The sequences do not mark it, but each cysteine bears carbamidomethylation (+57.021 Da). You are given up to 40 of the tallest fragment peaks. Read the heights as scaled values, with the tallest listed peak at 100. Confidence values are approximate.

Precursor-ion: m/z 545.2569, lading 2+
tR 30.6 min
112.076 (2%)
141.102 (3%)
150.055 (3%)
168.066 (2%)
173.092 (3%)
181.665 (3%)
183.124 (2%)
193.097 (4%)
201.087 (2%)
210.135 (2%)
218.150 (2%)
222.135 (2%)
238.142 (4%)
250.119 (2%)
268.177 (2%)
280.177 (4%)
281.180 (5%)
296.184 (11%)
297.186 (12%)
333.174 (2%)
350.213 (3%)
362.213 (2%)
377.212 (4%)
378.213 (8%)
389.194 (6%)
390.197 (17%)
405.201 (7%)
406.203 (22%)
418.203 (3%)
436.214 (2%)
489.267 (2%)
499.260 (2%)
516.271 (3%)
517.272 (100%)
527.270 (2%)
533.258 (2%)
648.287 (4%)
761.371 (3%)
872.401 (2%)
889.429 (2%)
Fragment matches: 218.150 (y2 +AK), 333.174 (y3 +D), 533.258 (y5 +AE), 648.287 (y6 +D), 761.371 (y7 +L), 889.429 (y8 +Q), 201.087 (b2 +AE), 872.401 (y8-NH3), 436.214 (y8-H2O^2), 173.092 (a2)
Rank 1: AEQLDAEDAK
Confidence: 0.90
Mods: none | Formula: C44H72N12O20 | Monoisotopic mass: 1088.4986 Da | Precursor mass error: +0.6 ppm | Share of listed intensity explained: 9% | Bonds covered: 6 of 9 | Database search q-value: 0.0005 | Source protein: Cytidine deaminase (Rv2365c, O05833) | Residues: 9-18 | Observed mass: 1088.499 Da | Cleavage: one end was not made by the enzyme | Order taken from the database: A1-E2, A6-E7, A9-K10

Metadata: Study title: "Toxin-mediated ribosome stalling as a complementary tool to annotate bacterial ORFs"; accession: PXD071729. Organism: Mycobacterium tuberculosis H37Rv. Enzyme used for proteolysis: trypsin. Note that the instrument was Orbitrap Eclipse.